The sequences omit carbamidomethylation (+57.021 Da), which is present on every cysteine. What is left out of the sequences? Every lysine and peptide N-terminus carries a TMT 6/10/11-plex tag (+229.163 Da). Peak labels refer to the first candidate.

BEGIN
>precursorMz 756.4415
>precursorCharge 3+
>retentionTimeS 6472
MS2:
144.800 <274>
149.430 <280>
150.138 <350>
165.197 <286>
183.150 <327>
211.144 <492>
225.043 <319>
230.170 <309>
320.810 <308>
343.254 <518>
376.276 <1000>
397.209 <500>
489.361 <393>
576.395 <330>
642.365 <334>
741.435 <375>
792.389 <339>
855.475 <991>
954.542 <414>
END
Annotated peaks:
PL-CO internal 183.150
PL internal 211.144
whole tag 230.170
b1 343.254
y1 376.276
PLGE internal 397.209
y2 489.361
y3 576.395
b4 642.365
b5 741.435
b6 855.475
b7 954.542
Top candidate: IPDSVNVPLGELEVSLK
Est. probability: 0.99
Mods: only the fixed ones; Formula: C97[13C]8H177N21[15N]2O31; Precursor error: -7.2 ppm; Explained intensity: 74%; Source protein: Thiosulfate:glutathione sulfurtransferase isoform X1 (si:ch211-161h7.8, A0A8M1PUV1); Residues: 78-94; Species: Danio rerio; Residues whose order the peaks leave open: P2-S4, P8-V14

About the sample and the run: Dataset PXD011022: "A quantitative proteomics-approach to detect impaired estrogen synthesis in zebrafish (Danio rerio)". Sample: Danio rerio. Recorded for this sample: material: liver; time: 21 days exposure. The peptides come from proteins digested with trypsin. The mass spectrometer used for acquisition was Q Exactive.